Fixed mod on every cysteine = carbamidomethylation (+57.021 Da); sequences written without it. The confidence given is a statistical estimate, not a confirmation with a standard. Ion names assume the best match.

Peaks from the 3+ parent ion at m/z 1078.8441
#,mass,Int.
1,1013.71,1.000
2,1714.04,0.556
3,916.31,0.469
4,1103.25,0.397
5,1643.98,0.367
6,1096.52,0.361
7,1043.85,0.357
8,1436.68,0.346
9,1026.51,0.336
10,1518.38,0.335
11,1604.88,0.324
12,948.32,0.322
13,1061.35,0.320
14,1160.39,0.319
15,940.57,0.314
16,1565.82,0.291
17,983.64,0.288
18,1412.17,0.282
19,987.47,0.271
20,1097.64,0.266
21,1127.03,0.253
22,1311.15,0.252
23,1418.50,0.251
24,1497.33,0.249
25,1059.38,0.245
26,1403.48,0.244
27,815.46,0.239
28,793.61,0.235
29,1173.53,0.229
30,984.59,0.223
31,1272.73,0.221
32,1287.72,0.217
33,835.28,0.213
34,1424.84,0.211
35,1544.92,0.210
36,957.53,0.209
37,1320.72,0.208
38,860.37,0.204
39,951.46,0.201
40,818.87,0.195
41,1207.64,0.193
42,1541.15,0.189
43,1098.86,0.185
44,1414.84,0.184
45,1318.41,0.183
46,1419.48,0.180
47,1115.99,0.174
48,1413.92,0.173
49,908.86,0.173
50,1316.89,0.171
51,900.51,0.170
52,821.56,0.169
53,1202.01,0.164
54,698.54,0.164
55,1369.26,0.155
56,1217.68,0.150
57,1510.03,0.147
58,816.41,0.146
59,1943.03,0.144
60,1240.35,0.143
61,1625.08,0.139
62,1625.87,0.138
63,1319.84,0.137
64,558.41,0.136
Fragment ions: -
Ranking: no confident match
Observed mass: 3233.510 Da

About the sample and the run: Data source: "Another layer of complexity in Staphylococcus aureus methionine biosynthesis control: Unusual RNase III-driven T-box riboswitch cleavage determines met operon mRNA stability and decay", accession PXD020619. The sample was obtained from Staphylococcus aureus subsp. aureus str. Newman. Sample conditions: strain: Newman; material: cells; medium: chemically defined medium without methionine; treatment: methionine addition after methionine deprivation; dose: 10 mM methionine. Digest: trypsin. Fragments were measured at unit resolution, so match them within 0.5 m/z.